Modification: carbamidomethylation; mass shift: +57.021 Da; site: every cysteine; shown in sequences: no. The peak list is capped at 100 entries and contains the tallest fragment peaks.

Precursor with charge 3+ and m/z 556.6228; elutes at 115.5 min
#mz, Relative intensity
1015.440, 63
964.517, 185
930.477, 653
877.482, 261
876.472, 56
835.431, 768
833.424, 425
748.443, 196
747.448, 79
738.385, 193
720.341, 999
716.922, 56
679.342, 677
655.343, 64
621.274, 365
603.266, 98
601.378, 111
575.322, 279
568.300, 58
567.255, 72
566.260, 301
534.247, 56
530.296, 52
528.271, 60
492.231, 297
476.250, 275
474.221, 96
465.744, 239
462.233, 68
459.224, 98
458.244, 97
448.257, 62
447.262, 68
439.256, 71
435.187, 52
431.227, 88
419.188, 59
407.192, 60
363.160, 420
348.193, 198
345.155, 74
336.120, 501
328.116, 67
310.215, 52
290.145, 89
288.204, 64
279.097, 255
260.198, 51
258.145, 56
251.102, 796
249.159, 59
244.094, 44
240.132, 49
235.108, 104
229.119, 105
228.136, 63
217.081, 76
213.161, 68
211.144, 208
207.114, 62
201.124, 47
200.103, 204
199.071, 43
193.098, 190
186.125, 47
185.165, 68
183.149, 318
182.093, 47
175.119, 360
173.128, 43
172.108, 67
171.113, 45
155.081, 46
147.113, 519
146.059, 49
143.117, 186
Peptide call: QAYIVYPLVEESEK
Estimated confidence: confident
Elemental formula: C77H118N16O25; Theoretical neutral mass: 1666.8454 Da; Mass error: +0.7 ppm; Share of listed intensity explained: 58%; Backbone bonds with an ion: 10 of 13; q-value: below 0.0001
Fragment ions:
147.113 y1
172.108 a2
182.093 b2-H2O
183.149 internal-PL-CO
185.165 internal-IV-CO
199.071 internal-ES-H2O
200.103 b2
201.124 internal-VE-CO
207.114 internal-AY-CO
211.144 internal-PL
213.161 internal-IV
217.081 internal-ES
229.119 internal-VE
235.108 internal-AY
258.145 y2-H2O
310.215 internal-PLV
345.155 b3-H2O
348.193 internal-AYI
363.160 b3
439.256 internal-PLVE
447.262 internal-AYIV
448.257 a4
458.244 b4-H2O
459.224 b4-NH3
465.744 y8^2
474.221 y4-H2O
476.250 b4
492.231 y4
568.300 internal-PLVEE
575.322 b5
603.266 y5-H2O
621.274 y5
720.341 y6
738.385 b6
833.424 y7
835.431 b7
930.477 y8

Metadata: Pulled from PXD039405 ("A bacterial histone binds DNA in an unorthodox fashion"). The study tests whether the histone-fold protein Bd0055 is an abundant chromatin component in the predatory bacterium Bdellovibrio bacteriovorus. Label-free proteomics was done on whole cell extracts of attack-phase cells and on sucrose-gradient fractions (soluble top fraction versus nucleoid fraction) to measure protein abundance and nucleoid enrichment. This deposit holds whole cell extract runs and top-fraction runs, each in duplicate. Recorded for this sample: organism: Bdellovibrio bacteriovorus; material: cells; extract: whole cell extract; method: Q Exactive, HCD, 120 min gradient. The proteins were cleaved with trypsin. Fragmentation was done with HCD.